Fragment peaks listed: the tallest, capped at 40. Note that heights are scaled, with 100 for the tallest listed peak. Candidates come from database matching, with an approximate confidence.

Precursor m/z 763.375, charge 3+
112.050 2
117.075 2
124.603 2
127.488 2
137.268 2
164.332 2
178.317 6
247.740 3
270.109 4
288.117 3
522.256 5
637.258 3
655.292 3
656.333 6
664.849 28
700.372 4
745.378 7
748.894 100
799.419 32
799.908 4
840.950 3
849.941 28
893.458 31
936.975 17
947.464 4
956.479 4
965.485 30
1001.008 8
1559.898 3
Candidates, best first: {"ASEAGSSTTPAPPPVASSSSSTRR": "90%"}
PTMs: none | Chemical formula: C92H154N30O38 | Explained intensity: 85% | Bonds covered: 9 of 23
Matched peaks:
112.050 2 ?
117.075 2 ?
124.603 2 ?
127.488 2 ?
137.268 2 ?
164.332 2 ?
178.317 6 ?
247.740 3 ?
270.109 4 b3-H2O
288.117 3 b3
522.256 5 ?
637.258 3 ?
655.292 3 ?
656.333 6 y13-NH3++
664.849 28 y13++
700.372 4 y14++
745.378 7 ?
748.894 100 y15++
799.419 32 y16++
799.908 4 ?
840.950 3 ?
849.941 28 y17++
893.458 31 y18++
936.975 17 y19++
947.464 4 ?
956.479 4 y20-H2O++
965.485 30 y20++
1001.008 8 y21++
1559.898 3 ?

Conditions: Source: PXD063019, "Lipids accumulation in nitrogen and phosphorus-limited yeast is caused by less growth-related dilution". The study's record names Yarrowia lipolytica and Rhodotorula toruloides. Recorded for this sample: strain: IFO0880; material: cells; method: label-free data-dependent acquisition, Orbitrap Fusion Lumos. Protein digestion was performed with trypsin. Fragmentation technique: HCD.